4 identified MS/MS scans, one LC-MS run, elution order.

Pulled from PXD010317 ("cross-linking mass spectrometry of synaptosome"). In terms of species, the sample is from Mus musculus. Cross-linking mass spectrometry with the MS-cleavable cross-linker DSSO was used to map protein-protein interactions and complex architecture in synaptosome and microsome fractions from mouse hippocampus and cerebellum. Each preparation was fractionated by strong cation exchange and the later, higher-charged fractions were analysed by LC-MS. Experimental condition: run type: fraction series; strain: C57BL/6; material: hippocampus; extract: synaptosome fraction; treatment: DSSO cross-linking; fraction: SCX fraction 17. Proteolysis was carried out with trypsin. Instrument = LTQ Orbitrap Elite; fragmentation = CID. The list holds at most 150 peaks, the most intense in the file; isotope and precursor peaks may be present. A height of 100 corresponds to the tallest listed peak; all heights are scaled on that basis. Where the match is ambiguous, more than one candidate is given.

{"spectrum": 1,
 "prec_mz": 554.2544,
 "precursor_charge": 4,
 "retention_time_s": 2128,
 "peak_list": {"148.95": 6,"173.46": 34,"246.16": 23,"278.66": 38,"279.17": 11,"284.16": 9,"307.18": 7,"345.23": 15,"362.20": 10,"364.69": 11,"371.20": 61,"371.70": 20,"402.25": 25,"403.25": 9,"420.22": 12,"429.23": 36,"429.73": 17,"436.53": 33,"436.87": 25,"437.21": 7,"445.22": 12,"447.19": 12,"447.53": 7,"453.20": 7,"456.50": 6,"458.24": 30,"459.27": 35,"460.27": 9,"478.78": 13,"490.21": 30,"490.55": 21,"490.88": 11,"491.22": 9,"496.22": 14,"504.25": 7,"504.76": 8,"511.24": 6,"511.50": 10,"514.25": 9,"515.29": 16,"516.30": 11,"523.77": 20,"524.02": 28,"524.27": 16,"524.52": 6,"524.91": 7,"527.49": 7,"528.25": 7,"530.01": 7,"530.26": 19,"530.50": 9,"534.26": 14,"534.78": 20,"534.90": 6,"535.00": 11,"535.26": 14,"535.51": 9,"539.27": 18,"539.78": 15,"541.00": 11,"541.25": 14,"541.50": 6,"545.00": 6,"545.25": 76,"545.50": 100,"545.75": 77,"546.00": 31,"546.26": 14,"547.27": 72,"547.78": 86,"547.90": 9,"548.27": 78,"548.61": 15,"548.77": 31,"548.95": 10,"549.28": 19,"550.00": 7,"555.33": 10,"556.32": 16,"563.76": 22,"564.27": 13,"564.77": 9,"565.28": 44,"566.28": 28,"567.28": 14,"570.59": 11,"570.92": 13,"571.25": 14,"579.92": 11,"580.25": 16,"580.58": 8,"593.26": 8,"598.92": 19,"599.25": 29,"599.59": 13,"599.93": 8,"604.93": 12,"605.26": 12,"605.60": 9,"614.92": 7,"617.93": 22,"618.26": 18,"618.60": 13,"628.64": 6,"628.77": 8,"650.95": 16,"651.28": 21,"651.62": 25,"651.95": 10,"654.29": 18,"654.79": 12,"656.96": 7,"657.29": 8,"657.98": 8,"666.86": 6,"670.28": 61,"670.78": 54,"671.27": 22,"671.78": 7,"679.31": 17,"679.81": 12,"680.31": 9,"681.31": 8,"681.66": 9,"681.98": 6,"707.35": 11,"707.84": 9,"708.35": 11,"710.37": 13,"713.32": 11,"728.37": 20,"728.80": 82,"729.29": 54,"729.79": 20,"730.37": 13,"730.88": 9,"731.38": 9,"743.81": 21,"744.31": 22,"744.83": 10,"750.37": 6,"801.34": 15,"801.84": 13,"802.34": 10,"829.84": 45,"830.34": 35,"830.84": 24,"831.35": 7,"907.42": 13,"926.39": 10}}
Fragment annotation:
* 829.84 = b15^2+
* 565.28 = y16^3+
* 278.66 = y6^2+
* 830.34 = b15^2+ isotope
* 459.27 = y5
* 402.25 = y4
* 830.84 = b15^2+ 2nd isotope
* 246.16 = y2
* 744.31 = b13^2+ isotope
* 743.81 = b13^2+
* 728.37 = y8
* 679.31 = b12^2+
* 556.32 = y6
* 345.23 = y3
* 801.34 = b14^2+
* 496.22 = b13^3+
* 710.37 = y8-H2O
* 801.84 = b14^2+ isotope
* 604.93 = b17^3+
* 605.26 = b17^3+ isotope
* 679.81 = b12^2+ isotope
* 364.69 = y8^2+
* 279.17 = y6^2+ isotope
* 802.34 = b14^2+ 2nd isotope
* 926.39 = b18-H2O^2+
* 680.31 = b12^2+ 2nd isotope
* 460.27 = y5 isotope
* 605.60 = b17^3+ 2nd isotope
* 403.25 = y4 isotope
* 628.77 = b11^2+
* 657.29 = b19^3+ isotope
* 550.00 = prec-NH3^4+
* 307.18 = y7^2+
* 656.96 = b19^3+
* 453.20 = b12^3+
Match: DSGC[+57.0215]TRHQSVQTEDGPGGVAR - very strong
Theoretical neutral mass: 2212.9880 Da; Error: +0.2 ppm; Protein match: Microtubule-associated serine/threonine-protein kinase 1 (Mast1, Q9R1L5); Neutral mass: 2212.988 Da; Residues the ladder does not order: D1-T5, R6-Q11, A20-R21

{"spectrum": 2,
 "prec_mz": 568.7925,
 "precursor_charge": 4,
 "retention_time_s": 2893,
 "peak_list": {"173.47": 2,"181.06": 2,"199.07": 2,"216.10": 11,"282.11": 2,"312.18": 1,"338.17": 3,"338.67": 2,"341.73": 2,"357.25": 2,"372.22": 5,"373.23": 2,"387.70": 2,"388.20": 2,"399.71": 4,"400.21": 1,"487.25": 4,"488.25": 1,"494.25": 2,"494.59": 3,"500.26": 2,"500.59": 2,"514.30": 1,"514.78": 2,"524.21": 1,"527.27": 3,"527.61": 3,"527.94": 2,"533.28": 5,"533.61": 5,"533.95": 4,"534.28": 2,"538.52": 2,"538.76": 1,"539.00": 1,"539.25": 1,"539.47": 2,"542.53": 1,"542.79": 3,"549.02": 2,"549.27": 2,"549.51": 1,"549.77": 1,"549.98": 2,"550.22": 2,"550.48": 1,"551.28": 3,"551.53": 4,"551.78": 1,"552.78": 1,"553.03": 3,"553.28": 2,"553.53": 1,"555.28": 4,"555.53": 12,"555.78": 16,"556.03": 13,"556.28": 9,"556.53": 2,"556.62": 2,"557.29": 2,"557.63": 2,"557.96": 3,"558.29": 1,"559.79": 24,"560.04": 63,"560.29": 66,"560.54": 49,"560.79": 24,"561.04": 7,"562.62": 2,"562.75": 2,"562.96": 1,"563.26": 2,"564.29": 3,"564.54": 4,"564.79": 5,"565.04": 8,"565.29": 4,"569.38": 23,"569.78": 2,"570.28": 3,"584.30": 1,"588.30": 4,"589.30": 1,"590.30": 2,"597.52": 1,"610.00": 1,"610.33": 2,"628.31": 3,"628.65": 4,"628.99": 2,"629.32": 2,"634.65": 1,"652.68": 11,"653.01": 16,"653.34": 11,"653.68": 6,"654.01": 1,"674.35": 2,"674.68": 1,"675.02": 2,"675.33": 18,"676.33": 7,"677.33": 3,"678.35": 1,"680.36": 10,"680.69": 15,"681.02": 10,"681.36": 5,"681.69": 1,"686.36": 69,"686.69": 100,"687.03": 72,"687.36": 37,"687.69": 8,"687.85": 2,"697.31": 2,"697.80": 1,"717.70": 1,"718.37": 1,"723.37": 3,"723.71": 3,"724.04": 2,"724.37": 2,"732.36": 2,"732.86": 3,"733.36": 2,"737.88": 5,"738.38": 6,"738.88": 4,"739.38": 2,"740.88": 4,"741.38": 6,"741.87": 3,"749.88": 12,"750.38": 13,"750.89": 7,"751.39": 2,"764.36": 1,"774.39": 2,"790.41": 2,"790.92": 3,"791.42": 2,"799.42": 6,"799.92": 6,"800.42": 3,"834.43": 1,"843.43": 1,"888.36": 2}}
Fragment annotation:
* 686.69 = y20^3+ isotope
* 687.03 = y20^3+ 2nd isotope
* 686.36 = y20^3+
* 687.36 = y20^3+ 3rd isotope
* 675.33 = y7
* 653.01 = y19^3+ isotope
* 750.38 = b14^2+ isotope
* 749.88 = b14^2+
* 653.34 = y19^3+ 2nd isotope
* 216.10 = b2
* 652.68 = y19^3+
* 565.04 = prec-NH3^4+ 2nd isotope
* 676.33 = y7 isotope
* 750.89 = b14^2+ 2nd isotope
* 741.38 = b14-NH3^2+
* 799.92 = b15^2+ isotope
* 653.68 = y19^3+ 3rd isotope
* 799.42 = b15^2+
* 738.38 = y15^2+ isotope
* 372.22 = y4
* 533.28 = b15^3+
* 737.88 = y15^2+
* 533.61 = b15^3+ isotope
* 564.79 = prec-NH3^4+ isotope
* 487.25 = y5
* 588.30 = y6
* 740.88 = b14-H2O^2+
* 533.95 = b15^3+ 2nd isotope
* 399.71 = b7^2+
* 564.54 = prec-NH3^4+
* 738.88 = y15^2+ 2nd isotope
* 565.29 = prec-NH3^4+ 3rd isotope
* 564.29 = prec-H2O^4+
* 338.17 = y7^2+
* 741.87 = b14-NH3^2+ isotope
* 790.92 = b15-H2O^2+ isotope
* 800.42 = b15^2+ 2nd isotope
* 677.33 = y7 2nd isotope
* 751.39 = b14^2+ 3rd isotope
* 387.70 = y8^2+
* 774.39 = y8
* 500.26 = b14^3+
* 199.07 = b2-NH3
* 791.42 = b15-H2O^2+ 2nd isotope
* 790.41 = b15-H2O^2+
* 338.67 = y7^2+ isotope
* 500.59 = b14^3+ isotope
* 388.20 = y8^2+ isotope
* 373.23 = y4 isotope
* 534.28 = b15^3+ 3rd isotope
* 400.21 = b7^2+ isotope
* 834.43 = b16-NH3^2+
* 488.25 = y5 isotope
* 589.30 = y6 isotope
* 678.35 = y14-H2O^2+
Match: SQTERPVTADRASVVSTDGAPK - strong
Theoretical neutral mass: 2271.1455 Da; Error: -2.0 ppm; Protein match: Signal-induced proliferation-associated 1-like protein 1 (Sipa1l1, Q8C0T5); Neutral mass: 2271.141 Da; Residues the ladder does not order: S1-Q2, E4-V7, T8-V14, G19-K22

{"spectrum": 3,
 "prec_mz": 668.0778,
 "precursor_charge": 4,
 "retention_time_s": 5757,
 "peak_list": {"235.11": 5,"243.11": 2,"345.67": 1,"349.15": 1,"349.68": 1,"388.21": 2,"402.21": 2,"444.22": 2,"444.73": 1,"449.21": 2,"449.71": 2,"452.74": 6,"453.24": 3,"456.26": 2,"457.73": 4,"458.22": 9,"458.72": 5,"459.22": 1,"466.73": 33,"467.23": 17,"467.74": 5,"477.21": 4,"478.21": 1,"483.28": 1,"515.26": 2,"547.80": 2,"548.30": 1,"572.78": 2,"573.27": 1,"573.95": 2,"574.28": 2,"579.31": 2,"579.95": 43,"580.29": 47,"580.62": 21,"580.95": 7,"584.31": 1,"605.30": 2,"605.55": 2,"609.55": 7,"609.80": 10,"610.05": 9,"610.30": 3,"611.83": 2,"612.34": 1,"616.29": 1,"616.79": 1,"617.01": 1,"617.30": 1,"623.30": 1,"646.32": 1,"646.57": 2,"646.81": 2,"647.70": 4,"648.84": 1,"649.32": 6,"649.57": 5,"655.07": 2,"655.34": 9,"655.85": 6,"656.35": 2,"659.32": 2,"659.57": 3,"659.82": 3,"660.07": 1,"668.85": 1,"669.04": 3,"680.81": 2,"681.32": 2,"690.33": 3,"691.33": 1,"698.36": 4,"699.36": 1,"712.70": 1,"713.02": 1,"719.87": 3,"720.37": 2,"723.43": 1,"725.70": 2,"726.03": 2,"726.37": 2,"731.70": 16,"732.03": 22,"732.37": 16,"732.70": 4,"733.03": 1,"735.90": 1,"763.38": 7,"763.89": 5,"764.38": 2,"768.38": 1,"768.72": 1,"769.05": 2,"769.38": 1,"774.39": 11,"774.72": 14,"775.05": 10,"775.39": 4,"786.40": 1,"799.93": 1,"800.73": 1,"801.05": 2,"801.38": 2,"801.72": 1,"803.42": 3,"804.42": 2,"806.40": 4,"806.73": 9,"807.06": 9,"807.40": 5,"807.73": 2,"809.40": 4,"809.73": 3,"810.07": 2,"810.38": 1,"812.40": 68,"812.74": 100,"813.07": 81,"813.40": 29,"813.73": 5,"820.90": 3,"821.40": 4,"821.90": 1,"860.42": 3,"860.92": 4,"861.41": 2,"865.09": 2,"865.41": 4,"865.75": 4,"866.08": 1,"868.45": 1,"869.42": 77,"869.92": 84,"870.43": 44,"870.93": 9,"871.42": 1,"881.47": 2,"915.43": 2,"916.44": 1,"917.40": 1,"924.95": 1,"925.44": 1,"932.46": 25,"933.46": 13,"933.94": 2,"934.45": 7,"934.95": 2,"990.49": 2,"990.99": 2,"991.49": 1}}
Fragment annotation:
* 812.74 = y21^3+ isotope
* 869.92 = y15^2+ isotope
* 813.07 = y21^3+ 2nd isotope
* 869.42 = y15^2+
* 812.40 = y21^3+
* 580.29 = y15^3+ isotope
* 870.43 = y15^2+ 2nd isotope
* 579.95 = y15^3+
* 466.73 = b8^2+
* 813.40 = y21^3+ 3rd isotope
* 932.46 = b8
* 732.03 = y19^3+ isotope
* 580.62 = y15^3+ 2nd isotope
* 467.23 = b8^2+ isotope
* 731.70 = y19^3+
* 732.37 = y19^3+ 2nd isotope
* 774.72 = y20^3+ isotope
* 933.46 = b8 isotope
* 774.39 = y20^3+
* 609.80 = y21^4+ isotope
* 775.05 = y20^3+ 2nd isotope
* 458.22 = b8-NH3^2+
* 870.93 = y15^2+ 3rd isotope
* 655.34 = y11^2+
* 610.05 = y21^4+ 2nd isotope
* 763.38 = y13^2+
* 934.45 = b8 2nd isotope
* 609.55 = y21^4+
* 580.95 = y15^3+ 3rd isotope
* 655.85 = y11^2+ isotope
* 763.89 = y13^2+ isotope
* 235.11 = b2
* 458.72 = b8-NH3^2+ isotope
* 467.74 = b8^2+ 2nd isotope
* 775.39 = y20^3+ 3rd isotope
* 732.70 = y19^3+ 3rd isotope
* 457.73 = b8-H2O^2+
* 477.21 = b4
* 821.40 = y14^2+ isotope
* 860.92 = y15-NH3^2+
* 719.87 = y12^2+
* 803.42 = b7
* 690.33 = b6
* 860.42 = y15-H2O^2+
* 610.30 = y21^4+ 3rd isotope
* 820.90 = y14^2+
* 449.21 = a4
* 933.94 = y16^2+
* 764.38 = y13^2+ 2nd isotope
* 720.37 = y12^2+ isotope
* 572.78 = b10^2+
* 681.32 = b12^2+ isotope
* 656.35 = y11^2+ 2nd isotope
* 861.41 = y15-NH3^2+ isotope
* 990.99 = y17^2+ isotope
* 456.26 = y4-NH3
* 547.80 = y9^2+
* 515.26 = b9^2+
* 611.83 = y10^2+
* 243.11 = internal NQ
* 402.21 = b7^2+
* 915.43 = b8-NH3
* 804.42 = b7 isotope
* 680.81 = b12^2+
* 990.49 = y17^2+
* 573.27 = b10^2+ isotope
* 691.33 = b6 isotope
* 712.70 = y18^3+
* 821.90 = y14^2+ 2nd isotope
* 925.44 = y16-NH3^2+
* 646.32 = y22^4+
* 616.29 = b11^2+
* 459.22 = b8-NH3^2+ 2nd isotope
* 991.49 = y17^2+ 2nd isotope
* 483.28 = y8^2+
* 617.30 = b11^2+ 2nd isotope
* 616.79 = b11^2+ isotope
* 916.44 = b8-NH3 isotope
* 917.40 = b16^2+
* 548.30 = y9^2+ isotope
* 478.21 = b4 isotope
* 349.15 = b3
* 924.95 = y16-H2O^2+
* 345.67 = b6^2+
* 723.43 = y6
* 786.40 = b7-NH3
Match: SFNQGRIEPDSESQEEIIHNIAR - very strong
Theoretical neutral mass: 2668.2841 Da; Error: -0.8 ppm; Protein match: BH3-interacting domain death agonist (Bid, P70444); Neutral mass: 2668.282 Da; Residues the ladder does not order: I18-R23

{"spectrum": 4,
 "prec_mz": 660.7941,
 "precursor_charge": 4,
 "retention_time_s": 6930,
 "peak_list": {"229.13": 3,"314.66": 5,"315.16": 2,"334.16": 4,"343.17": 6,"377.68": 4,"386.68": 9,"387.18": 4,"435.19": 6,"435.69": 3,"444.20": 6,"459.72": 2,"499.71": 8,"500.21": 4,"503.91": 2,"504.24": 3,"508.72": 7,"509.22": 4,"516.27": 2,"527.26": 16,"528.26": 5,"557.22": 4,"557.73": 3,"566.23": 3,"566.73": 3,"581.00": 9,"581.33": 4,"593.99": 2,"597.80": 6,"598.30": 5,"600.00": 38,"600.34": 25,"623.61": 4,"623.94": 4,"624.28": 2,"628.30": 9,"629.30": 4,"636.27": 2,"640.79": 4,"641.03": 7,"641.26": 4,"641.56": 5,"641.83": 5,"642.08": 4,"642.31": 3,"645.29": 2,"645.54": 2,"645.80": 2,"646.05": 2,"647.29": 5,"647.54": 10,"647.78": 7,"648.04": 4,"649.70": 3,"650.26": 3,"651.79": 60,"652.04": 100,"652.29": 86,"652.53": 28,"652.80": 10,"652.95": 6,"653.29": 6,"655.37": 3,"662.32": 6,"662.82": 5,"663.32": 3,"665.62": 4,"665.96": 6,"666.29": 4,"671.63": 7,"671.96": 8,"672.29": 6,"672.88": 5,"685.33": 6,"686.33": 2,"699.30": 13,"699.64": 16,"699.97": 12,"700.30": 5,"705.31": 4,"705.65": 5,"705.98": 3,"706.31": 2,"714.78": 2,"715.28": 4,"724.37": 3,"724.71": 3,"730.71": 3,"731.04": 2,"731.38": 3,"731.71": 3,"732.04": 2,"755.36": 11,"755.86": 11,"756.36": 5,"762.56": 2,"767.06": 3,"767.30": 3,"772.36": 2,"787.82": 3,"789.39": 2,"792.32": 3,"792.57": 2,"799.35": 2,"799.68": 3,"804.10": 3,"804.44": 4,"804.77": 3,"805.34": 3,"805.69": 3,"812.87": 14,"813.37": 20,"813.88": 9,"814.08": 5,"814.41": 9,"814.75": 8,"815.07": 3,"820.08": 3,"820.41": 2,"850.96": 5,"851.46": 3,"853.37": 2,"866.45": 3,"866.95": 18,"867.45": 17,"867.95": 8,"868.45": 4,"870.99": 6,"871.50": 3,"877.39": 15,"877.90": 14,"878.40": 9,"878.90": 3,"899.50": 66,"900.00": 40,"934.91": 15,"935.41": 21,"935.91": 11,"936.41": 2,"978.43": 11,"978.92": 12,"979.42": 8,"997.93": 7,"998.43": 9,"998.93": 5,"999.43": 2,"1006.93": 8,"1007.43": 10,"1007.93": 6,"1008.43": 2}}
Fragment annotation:
* 935.41 = y14^2+ isotope
* 813.37 = y12^2+ isotope
* 527.26 = b5
* 877.39 = y13^2+
* 934.91 = y14^2+
* 812.87 = y12^2+
* 877.90 = y13^2+ isotope
* 978.92 = y15^2+ isotope
* 755.36 = y11^2+
* 935.91 = y14^2+ 2nd isotope
* 978.43 = y15^2+
* 755.86 = y11^2+ isotope
* 1007.43 = y16^2+ isotope
* 628.30 = b6
* 813.88 = y12^2+ 2nd isotope
* 998.43 = y16-H2O^2+ isotope
* 386.68 = b8^2+
* 878.40 = y13^2+ 2nd isotope
* 671.96 = y16^3+ isotope
* 1006.93 = y16^2+
* 979.42 = y15^2+ 2nd isotope
* 499.71 = b10-H2O^2+
* 671.63 = y16^3+
* 997.93 = y16-H2O^2+
* 508.72 = b10^2+
* 597.80 = y9^2+
* 672.29 = y16^3+ 2nd isotope
* 343.17 = b7^2+
* 435.19 = b9-H2O^2+
* 1007.93 = y16^2+ 2nd isotope
* 444.20 = b9^2+
* 685.33 = b7
* 314.66 = b6^2+
* 998.93 = y16-H2O^2+ 2nd isotope
* 756.36 = y11^2+ 2nd isotope
* 598.30 = y9^2+ isotope
* 528.26 = b5 isotope
* 705.65 = y17^3+ isotope
* 557.22 = b11-H2O^2+
* 623.94 = y14^3+ isotope
* 377.68 = b8-H2O^2+
* 334.16 = b7-H2O^2+
* 629.30 = b6 isotope
* 500.21 = b10-H2O^2+ isotope
* 623.61 = y14^3+
* 387.18 = b8^2+ isotope
* 705.31 = y17^3+
* 715.28 = b13-NH3^2+
* 509.22 = b10^2+ isotope
* 705.98 = y17^3+ 2nd isotope
* 557.73 = b11-H2O^2+ isotope
* 566.23 = b11^2+
* 650.26 = b12-H2O^2+
* 566.73 = b11^2+ isotope
* 504.24 = y11^3+ isotope
* 435.69 = b9-H2O^2+ isotope
* 878.90 = y13^2+ 3rd isotope
* 714.78 = b13-H2O^2+
* 503.91 = y11^3+
* 459.72 = y7^2+
* 999.43 = y16-H2O^2+ 3rd isotope
* 772.36 = b8
* 1008.43 = y16^2+ 3rd isotope
* 315.16 = b6^2+ isotope
* 686.33 = b7 isotope
* 516.27 = y8^2+
* 936.41 = y14^2+ 3rd isotope
Match: ARPSDTGSDEDWEYLLNSEYHR - very strong
Theoretical neutral mass: 2639.1524 Da; Error: -1.9 ppm; Protein match: Anaphase-promoting complex subunit 1 (Anapc1, P53995); Neutral mass: 2639.147 Da; Residues the ladder does not order: A1-D5, W12-E13, L16-R22